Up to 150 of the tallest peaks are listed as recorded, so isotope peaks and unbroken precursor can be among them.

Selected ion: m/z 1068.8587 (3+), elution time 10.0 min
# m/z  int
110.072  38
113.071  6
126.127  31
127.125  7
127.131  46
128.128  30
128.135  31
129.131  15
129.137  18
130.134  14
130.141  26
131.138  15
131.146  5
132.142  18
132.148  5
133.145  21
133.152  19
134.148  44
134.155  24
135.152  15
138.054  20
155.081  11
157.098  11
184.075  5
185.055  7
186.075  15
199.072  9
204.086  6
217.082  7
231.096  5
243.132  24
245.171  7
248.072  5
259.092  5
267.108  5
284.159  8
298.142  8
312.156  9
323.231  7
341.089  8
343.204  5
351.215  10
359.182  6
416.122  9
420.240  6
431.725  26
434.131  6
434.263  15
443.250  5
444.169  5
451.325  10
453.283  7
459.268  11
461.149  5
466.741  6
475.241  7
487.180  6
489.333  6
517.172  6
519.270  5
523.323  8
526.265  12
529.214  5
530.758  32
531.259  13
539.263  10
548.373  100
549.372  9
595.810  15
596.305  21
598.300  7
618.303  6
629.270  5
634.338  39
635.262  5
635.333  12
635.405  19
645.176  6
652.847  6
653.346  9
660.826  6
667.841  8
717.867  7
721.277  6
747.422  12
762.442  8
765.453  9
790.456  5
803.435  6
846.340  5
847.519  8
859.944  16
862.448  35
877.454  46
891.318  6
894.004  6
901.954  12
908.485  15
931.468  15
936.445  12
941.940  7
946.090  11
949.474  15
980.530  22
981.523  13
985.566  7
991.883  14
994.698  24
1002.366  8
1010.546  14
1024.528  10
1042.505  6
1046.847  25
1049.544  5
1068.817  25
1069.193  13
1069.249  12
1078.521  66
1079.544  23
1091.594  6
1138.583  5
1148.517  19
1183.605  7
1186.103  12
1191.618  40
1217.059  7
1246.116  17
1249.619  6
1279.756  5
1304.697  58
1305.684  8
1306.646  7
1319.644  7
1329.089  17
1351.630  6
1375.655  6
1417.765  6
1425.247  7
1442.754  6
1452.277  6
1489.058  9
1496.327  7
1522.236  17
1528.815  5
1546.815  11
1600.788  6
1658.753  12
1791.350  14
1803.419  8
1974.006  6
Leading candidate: (+304.21)-EAELDSELIIESC(+57.02)DASSASEESPK(+304.21), 99%
Calculated mass: 3203.5524 Da; Explained intensity: 44%; Bond coverage: 15 of 23; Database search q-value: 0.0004; Source protein: Reticulon-1 (RTN1, Q16799); Location: 459-482; Observed mass: 3203.554 Da
Peak assignments: 126.127 -> reporter, 127.125 -> reporter, 127.131 -> reporter, 128.128 -> reporter, 128.135 -> reporter, 129.131 -> reporter, 129.137 -> reporter, 130.134 -> reporter, 130.141 -> reporter, 131.138 -> reporter, 131.146 -> reporter, 132.142 -> reporter, 132.148 -> reporter, 133.145 -> reporter, 133.152 -> reporter, 134.148 -> reporter, 134.155 -> reporter, 135.152 -> reporter, 434.263 -> b1+, 443.250 -> SELI internal, 451.325 -> y1+, 548.373 -> y2+, 549.372 -> y2+ iso1, 634.338 -> b3+, 635.405 -> y3+, 747.422 -> b4+, 862.448 -> b5+, 931.468 -> b6-H2O+, 941.940 -> y15-H2O++, 949.474 -> b6+, 980.530 -> y6+, 1078.521 -> b7+, 1138.583 -> y8+, 1191.618 -> b8+, 1304.697 -> b9+, 1417.765 -> b10+, 1528.815 -> b11-H2O+, 1546.815 -> b11+, 1658.753 -> y13+

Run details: Sample from Homo sapiens. The sample: run type: fraction series; material: spinal cord tissue; extract: high-pH reversed-phase peptide fraction; fraction: 28. enzyme=trypsin. Peptides were fragmented with HCD and the spectra were recorded on Orbitrap Astral.